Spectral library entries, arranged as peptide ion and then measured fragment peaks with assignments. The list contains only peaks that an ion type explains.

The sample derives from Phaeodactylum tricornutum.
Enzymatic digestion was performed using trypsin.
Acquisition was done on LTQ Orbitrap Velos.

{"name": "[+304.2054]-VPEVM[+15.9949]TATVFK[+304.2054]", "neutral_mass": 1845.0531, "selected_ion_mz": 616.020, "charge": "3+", "m_z": [404.277, 451.313, 598.383, 610.018, 610.343, 630.372, 697.452, 798.498, 876.473, 1131.603], "relInt": [100, 39, 87, 17, 11, 15, 21, 38, 21, 16], "annotation": ["b1", "y1", "y2", "parent-H2O³⁺", "parent-NH3³⁺", "b3", "y3", "y4", "b5", "b8-H2O"]}
Match confidence: 99%

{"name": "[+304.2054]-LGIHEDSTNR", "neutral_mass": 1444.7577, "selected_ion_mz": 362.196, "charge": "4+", "m_z": [110.071, 175.118, 239.113, 267.108, 272.135, 289.161, 308.171, 382.134, 390.208, 420.681, 429.687, 477.240, 486.230, 514.740, 592.266, 703.297, 721.308, 858.366], "relInt": [55, 10, 4, 9, 5, 9, 10, 4, 7, 5, 100, 26, 4, 30, 31, 6, 55, 19], "annotation": ["Imm-H", "y1", "internal HE-CO", "internal HE", "y2-NH3", "y2", "internal GIH", "internal HED", "y3", "y7-H2O²⁺", "y7²⁺", "y4", "y8²⁺", "y9²⁺", "y5", "y6-H2O", "y6", "y7"]}
Match confidence: 99%

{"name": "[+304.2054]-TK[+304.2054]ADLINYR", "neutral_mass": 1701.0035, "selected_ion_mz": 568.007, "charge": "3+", "m_z": [136.075, 175.118, 406.253, 512.811, 562.006, 562.337, 648.876, 678.392, 682.907, 793.424, 864.453], "relInt": [74, 71, 20, 93, 30, 40, 18, 100, 17, 22, 51], "annotation": ["Imm-Y", "y1", "b1", "b4²⁺", "parent-H2O³⁺", "parent-NH3³⁺", "y8²⁺", "y5", "b7²⁺", "y6", "y7"]}
Match confidence: 99%

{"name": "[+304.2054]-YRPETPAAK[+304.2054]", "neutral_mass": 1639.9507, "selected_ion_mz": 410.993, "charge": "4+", "m_z": [226.160, 261.679, 305.209, 345.724, 425.737, 451.313, 467.255, 476.261, 515.781, 522.350, 524.788, 560.305, 593.387, 595.824], "relInt": [3, 4, 4, 2, 20, 41, 23, 100, 4, 26, 6, 48, 5, 4], "annotation": ["y1²⁺", "y2²⁺", "whole tag", "y4²⁺", "b4²⁺", "y1", "b5-H2O²⁺", "b5²⁺", "b6-H2O²⁺", "y2", "b6²⁺", "b7²⁺", "y3", "b8²⁺"]}
Match confidence: 98%